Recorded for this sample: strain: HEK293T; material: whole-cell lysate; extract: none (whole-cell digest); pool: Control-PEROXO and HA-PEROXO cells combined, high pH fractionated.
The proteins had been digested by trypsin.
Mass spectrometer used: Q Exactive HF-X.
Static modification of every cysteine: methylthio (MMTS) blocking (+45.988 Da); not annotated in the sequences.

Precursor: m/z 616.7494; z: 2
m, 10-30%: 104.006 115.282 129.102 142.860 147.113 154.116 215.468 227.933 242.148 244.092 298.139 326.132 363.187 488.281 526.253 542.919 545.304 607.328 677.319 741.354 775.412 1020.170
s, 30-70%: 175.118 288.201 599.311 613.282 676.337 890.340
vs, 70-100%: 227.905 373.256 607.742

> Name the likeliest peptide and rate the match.
QDVCQSYSEK
Match confidence: firm

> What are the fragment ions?
y1	147.113
y3	363.187
y4	526.253
y5	613.282
y6	741.354
y7	890.340
b2	244.092
y1-H2O	129.102
y5-H2O++	298.139
b3-NH3	326.132
prec-H2O++	607.742

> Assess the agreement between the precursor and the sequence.
The error is -0.5 ppm relative to the theoretical m/z of 616.7497.

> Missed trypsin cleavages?
Missed cleavages: none.